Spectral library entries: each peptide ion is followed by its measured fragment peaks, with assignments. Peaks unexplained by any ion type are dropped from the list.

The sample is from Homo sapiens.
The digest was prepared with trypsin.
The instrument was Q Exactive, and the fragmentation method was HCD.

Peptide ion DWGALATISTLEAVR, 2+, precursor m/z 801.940
159.094;18 "W immonium"
175.121;39 "y1"
242.154;13 "internal GAL"
274.124;31 "a2"
302.120;25 "b2"
315.149;11 "internal WGA"
359.139;60 "b3"
430.177;46 "b4"
543.265;20 "b5"
614.294;10 "b6"
688.404;18 "y6"
775.435;64 "y7"
792.920;14 "precursor-18^2+"
888.516;41 "y8"
989.568;94 "y9"
1060.615;100 "y10"
1173.704;57 "y11"
1301.755;29 "y13"
Reliability: confident

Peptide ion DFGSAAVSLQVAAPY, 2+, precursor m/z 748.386
120.082;13 "F immonium"
136.077;7 "Y immonium"
141.104;2 "internal AP-28"
169.098;4 "internal AP"
171.114;2 "internal AV"
182.082;2 "y1"
201.125;3 "internal SL"
235.109;7 "a2"
242.151;2 "internal LQ"
263.102;4 "b2"
279.137;100 "y2"
320.126;2 "b3"
329.184;2 "internal SLQ"
350.176;5 "y3"
428.253;3 "internal VSLQ"
460.185;2 "b5-18"
531.228;3 "b6-18"
549.236;7 "b6"
630.305;3 "b7-18"
648.310;6 "b7"
717.327;3 "b8-18"
735.344;3 "b8"
830.401;3 "b9-18"
848.402;2 "b9"
958.486;6 "b10-18"
976.467;3 "b10"
1075.536;2 "b11"
Reliability: confident

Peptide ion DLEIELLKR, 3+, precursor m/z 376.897
84.045;3 "E-18 immonium"
84.083;2 "K-17 immonium"
86.097;100 "L/I immonium"
88.041;5 "a1"
102.056;8 "E immonium"
158.096;2 "y1-17"
175.122;11 "y1"
201.126;50 "a2"
215.141;16 "internal LE-28"
225.127;4 "internal LE-18"
229.120;3 "b2"
243.137;7 "internal LE"
265.198;2 "y4^2+"
303.219;6 "y2"
320.717;5 "y5-18^2+"
329.717;2 "y5^2+"
386.262;7 "y6^2+"
416.302;8 "y3"
441.779;20 "y7-18^2+"
450.793;6 "y7^2+"
529.390;11 "y4"
658.432;19 "y5"
Reliability: confident

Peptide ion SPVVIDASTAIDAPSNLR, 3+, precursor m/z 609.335
175.120;18 "y1"
284.166;18 "b3"
293.672;25 "y5^2+"
383.232;17 "b4"
489.278;15 "y4"
569.302;12 "y5-17"
586.337;100 "y5"
657.371;64 "y6"
664.377;18 "b7-18"
682.384;15 "b7"
772.404;85 "y7"
885.477;20 "y8"
923.481;14 "b10-18"
Reliability: confident

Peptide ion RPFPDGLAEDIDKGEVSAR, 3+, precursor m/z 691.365
175.122;40 "y1"
373.716;34 "y7^2+"
613.322;22 "b5"
618.325;100 "y6"
645.320;21 "y12^2+"
670.339;27 "b6"
685.682;36 "precursor-17^3+"
746.424;38 "y7"
783.409;58 "b7"
854.465;28 "b8"
861.446;93 "y8"
983.503;22 "b9"
1098.536;76 "b10"
1326.626;35 "b12"
Reliability: confident

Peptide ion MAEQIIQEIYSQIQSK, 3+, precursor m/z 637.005
136.077;53 "Y immonium"
147.114;6 "y1"
175.093;9 "a2"
201.090;6 "internal AE"
203.087;12 "b2"
216.098;13 "internal SQ"
230.118;5 "internal EQ-28"
234.149;18 "y2"
240.098;6 "internal EQ-18"
242.152;14 "internal QI"
251.104;5 "internal YS"
258.110;25 "internal EQ"
332.134;11 "b3"
344.197;15 "y3-18"
345.184;12 "y3-17"
362.208;20 "y3"
371.196;14 "internal EQI"
379.164;6 "internal YSQ"
427.221;8 "y7^2+"
442.234;8 "internal AEQI"
458.274;10 "y4-17"
460.192;21 "b4"
475.294;22 "y4"
556.248;8 "b5-17"
573.277;49 "b5"
586.323;6 "y5-17"
686.358;23 "b6"
690.384;60 "y6"
814.412;14 "b7"
853.449;100 "y7"
926.451;7 "b8-17"
943.466;27 "b8"
966.544;16 "y8"
1056.549;6 "b9"
1095.578;16 "y9"
1223.623;7 "y10"
Reliability: confident